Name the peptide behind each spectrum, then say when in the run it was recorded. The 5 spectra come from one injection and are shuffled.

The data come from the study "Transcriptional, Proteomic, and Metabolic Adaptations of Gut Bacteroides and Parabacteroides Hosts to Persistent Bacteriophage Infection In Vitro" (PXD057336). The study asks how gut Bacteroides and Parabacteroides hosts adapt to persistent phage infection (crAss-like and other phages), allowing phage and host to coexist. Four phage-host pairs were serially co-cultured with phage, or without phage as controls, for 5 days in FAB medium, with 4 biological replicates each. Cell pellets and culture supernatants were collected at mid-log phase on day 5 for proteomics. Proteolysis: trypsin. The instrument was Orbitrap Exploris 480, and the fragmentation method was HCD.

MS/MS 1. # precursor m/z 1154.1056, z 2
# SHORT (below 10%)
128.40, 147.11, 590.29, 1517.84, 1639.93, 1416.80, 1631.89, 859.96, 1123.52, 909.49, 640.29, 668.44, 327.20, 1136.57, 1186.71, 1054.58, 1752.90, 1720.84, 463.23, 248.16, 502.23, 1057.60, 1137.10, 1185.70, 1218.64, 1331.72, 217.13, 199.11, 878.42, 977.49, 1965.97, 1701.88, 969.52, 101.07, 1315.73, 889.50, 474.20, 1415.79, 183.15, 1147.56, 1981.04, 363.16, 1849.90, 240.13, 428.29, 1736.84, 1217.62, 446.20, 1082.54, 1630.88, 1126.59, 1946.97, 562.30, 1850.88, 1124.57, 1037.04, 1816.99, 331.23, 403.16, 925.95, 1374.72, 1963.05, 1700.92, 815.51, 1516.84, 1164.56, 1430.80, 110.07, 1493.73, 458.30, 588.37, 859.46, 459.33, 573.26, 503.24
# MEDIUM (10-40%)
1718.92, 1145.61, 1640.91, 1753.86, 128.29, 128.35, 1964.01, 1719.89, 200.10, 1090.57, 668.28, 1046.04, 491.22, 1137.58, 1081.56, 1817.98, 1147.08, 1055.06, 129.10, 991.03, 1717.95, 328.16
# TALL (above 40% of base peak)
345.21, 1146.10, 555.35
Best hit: GAAQYVSNTTEKNQFLPIPTK
Confidence: almost certain
Labelled peaks: {"a2": 101.07, "y1-H2O": 129.10, "y1": 147.11, "b3": 200.10, "y2": 248.16, "y3-H2O": 327.20, "b4": 328.16, "y3": 345.21, "internal AQY": 363.16, "y4": 458.30, "a5": 463.23, "b5-NH3": 474.20, "b5": 491.22, "y5": 555.35, "a6": 562.30, "b6-NH3": 573.26, "b6": 590.29, "y6": 668.44, "y7": 815.51, "y15++": 859.46, "y18-NH3++": 1046.04, "y9": 1057.60, "y19-NH3++": 1081.56, "precursor-NH3++": 1145.61, "precursor-NH3++ isotope": 1146.10, "y10": 1185.70, "y10 isotope": 1186.71, "y12": 1415.79, "y13": 1516.84, "y14": 1630.88, "y16": 1816.99, "b17": 1849.90}
RT (min): 68.6

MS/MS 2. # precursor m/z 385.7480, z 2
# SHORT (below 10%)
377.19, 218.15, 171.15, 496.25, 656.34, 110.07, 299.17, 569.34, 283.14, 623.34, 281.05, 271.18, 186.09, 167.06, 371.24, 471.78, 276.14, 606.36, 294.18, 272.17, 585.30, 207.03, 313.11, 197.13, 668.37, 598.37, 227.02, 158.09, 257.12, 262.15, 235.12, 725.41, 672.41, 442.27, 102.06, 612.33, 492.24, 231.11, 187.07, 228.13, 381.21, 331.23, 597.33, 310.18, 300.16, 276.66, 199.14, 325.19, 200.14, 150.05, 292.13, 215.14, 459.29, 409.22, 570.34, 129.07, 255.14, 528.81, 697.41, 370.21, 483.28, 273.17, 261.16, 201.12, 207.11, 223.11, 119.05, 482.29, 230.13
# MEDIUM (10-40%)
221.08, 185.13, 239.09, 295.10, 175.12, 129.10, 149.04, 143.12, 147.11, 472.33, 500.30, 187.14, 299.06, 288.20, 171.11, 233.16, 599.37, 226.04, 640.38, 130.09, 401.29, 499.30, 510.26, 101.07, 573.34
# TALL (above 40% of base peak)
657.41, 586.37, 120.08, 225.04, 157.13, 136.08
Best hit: IANALLR
Confidence: almost certain
Labelled peaks: {"a2": 157.13, "y1-NH3": 158.09, "y1": 175.12, "b2": 185.13, "internal ANA": 257.12, "a3": 271.18, "y2": 288.20, "b3": 299.17, "b4": 370.21, "y3": 401.29, "y4": 472.33, "y5-NH3": 569.34, "y5": 586.37, "y6-NH3": 640.38, "y6": 657.41}
RT (min): 49.3

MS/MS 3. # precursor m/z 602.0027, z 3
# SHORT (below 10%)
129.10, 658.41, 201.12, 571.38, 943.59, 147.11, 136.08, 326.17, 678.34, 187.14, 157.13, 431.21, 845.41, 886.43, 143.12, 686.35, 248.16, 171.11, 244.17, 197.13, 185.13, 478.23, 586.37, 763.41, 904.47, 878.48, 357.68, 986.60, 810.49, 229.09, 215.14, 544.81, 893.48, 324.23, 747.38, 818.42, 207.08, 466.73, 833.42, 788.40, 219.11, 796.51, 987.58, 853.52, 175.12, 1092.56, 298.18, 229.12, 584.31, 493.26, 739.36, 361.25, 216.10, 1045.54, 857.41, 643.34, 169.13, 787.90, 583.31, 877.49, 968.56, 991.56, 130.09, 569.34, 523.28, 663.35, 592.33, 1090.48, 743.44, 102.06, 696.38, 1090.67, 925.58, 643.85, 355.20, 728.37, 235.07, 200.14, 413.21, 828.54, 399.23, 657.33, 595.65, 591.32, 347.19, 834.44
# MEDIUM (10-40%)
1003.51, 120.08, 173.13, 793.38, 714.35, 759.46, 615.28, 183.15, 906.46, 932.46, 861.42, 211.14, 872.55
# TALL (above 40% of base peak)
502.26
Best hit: RTNGGEVFALTSPLITK
Confidence: almost certain
Labelled peaks: {"E immonium": 102.06, "F immonium": 120.08, "y1-H2O": 129.10, "y1-NH3": 130.09, "y1": 147.11, "internal NGG": 229.09, "y2": 248.16, "internal PLI": 324.23, "b7++": 357.68, "y3": 361.25, "internal LTSP": 399.23, "b8++": 431.21, "b9++": 466.73, "y5": 571.38, "b6": 615.28, "b13-NH3++": 657.33, "y6": 658.41, "b7": 714.35, "y7": 759.46, "b8": 861.42, "y8": 872.55, "a9": 904.47, "y9-H2O": 925.58, "b9": 932.46, "y9": 943.59, "b10": 1045.54}
Likely interfering peptide: SLPLDSIMAEK/2 at m/z 602.31, with b2 201.12, b3 298.18, y3 347.19, y4 478.23, y5 591.32, y7 793.38, y8 906.46, y9 1003.51
RT (min): 77.4

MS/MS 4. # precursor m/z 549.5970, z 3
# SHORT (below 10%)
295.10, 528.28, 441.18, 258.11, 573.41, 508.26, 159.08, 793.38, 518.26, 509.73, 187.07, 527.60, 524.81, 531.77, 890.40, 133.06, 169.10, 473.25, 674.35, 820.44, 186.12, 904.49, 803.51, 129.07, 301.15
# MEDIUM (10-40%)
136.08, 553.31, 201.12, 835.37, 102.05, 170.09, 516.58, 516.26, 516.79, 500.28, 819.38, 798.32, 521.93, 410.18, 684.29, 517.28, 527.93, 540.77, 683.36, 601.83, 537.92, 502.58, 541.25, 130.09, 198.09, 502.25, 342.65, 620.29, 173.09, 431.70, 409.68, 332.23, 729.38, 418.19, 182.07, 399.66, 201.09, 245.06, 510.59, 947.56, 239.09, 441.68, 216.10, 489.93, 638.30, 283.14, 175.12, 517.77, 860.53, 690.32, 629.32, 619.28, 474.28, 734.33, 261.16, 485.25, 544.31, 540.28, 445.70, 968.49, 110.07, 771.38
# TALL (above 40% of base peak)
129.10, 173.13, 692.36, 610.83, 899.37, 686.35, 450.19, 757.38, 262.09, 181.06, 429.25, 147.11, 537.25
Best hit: AEKVDM[Oxidation]EAAGEAPANK
Confidence: almost certain
Labelled peaks: {"E immonium": 102.05, "y1-H2O": 129.10, "y1-NH3": 130.09, "y1": 147.11, "a2": 173.09, "b2": 201.09, "y2": 261.16, "b7++": 410.18, "y4": 429.25, "b8++": 445.70, "y5": 500.28, "b10++": 509.73, "y6": 629.32, "y7": 686.35, "b6": 690.32, "y8": 757.38, "b8": 890.40}
RT (min): 33.9

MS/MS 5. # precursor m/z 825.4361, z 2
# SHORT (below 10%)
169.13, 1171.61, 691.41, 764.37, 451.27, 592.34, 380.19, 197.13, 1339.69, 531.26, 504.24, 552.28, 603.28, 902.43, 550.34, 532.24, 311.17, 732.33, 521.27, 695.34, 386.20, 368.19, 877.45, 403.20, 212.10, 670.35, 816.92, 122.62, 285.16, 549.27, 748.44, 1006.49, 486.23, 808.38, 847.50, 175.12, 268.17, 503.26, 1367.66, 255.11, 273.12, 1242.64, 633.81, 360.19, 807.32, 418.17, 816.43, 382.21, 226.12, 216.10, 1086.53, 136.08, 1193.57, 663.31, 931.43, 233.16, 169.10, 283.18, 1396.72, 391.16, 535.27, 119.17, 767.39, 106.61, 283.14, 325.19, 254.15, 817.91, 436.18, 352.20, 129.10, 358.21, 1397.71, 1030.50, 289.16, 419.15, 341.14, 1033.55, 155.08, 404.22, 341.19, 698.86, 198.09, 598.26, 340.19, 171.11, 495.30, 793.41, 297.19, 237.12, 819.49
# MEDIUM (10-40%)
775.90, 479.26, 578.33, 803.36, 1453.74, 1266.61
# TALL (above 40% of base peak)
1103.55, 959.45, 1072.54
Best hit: VPGGPAVIGVAEAENNR
Confidence: almost certain
Labelled peaks: {"internal PG": 155.08, "internal PA": 169.10, "a2": 169.13, "y1": 175.12, "b2": 197.13, "internal PGG": 212.10, "internal GPA": 226.12, "b3": 254.15, "internal PAV": 268.17, "internal GGPA": 283.14, "a4": 283.18, "b4": 311.17, "internal GPAV": 325.19, "internal PGGPA": 380.19, "y3": 403.20, "a6": 451.27, "b6": 479.26, "y4": 532.24, "a7": 550.34, "b7": 578.33, "y5": 603.28, "y13++": 670.35, "b8": 691.41, "y14++": 698.86, "y6": 732.33, "b9": 748.44, "y16-NH3++": 767.39, "y16++": 775.90, "y7": 803.36, "precursor-H2O++": 816.43, "precursor-NH3++": 816.92, "b10": 847.50, "y8": 902.43, "y9": 959.45, "y10": 1072.54, "y11": 1171.61, "y12": 1242.64, "y13": 1339.69, "y14": 1396.72, "y15": 1453.74}
Likely interfering peptide: LGNTYPEITQMQTR/2 at m/z 826.41, with b2 171.11, b3 285.16, b4 386.20, y4 535.27, b5 549.27, y6 764.37, y7 877.45, y8 1006.49, y9 1103.55, y10 1266.61, y11 1367.66
RT (min): 63.8